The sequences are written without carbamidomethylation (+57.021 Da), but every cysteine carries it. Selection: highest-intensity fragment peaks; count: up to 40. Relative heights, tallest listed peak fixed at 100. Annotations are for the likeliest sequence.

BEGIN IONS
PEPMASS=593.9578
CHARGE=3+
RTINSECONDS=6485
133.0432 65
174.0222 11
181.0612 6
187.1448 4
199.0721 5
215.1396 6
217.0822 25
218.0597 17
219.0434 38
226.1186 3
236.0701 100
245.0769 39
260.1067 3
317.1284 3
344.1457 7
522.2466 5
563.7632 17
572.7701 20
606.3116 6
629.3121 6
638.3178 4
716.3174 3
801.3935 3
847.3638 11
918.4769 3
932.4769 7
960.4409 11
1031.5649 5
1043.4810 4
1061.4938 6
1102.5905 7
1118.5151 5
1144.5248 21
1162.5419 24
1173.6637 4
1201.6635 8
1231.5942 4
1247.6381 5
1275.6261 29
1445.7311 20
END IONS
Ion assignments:
- 236.0701: y2
- 245.0769: b2
- 344.1457: b3
- 716.3174: b6
- 847.3638: b7
- 960.4409: b8
- 1061.4938: b9
- 1162.5419: b10
- 1275.6261: b11
- 638.3178: b11++
- 1445.7311: b13
- 218.0597: y2-H2O
- 317.1284: y3-H2O
- 1043.4810: b9-H2O
- 522.2466: b9-H2O++
- 1144.5248: b10-H2O
- 572.7701: b10-H2O++
- 629.3121: b11-H2O++
- 217.0822: a2
- 1247.6381: a11
- 187.1448: int. LT-CO
- 215.1396: int. LT
- 260.1067: int. VC
- 133.0432: Imm-C(cam)
Peptide: DEVSERMLTTLIGVCG (99%)
Chemical formula: C73H126N20O27S2
Matched intensity: 77%
Cleavages seen: 10 of 15
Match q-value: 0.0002
Species: Trichoplusia ni
Measured neutral mass: 1778.852 Da

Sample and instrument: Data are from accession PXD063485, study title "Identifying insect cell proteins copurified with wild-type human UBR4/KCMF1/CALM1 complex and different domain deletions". Sample from Trichoplusia ni. Sample details: strain: High Five cells; material: purified recombinant human UBR4/KCMF1/CALM1 complex with copurified insect proteins; extract: HisTrap affinity and size-exclusion purification. The peptides come from proteins digested with Asp-N. MS/MS on Orbitrap Exploris 480, fragmentation by HCD.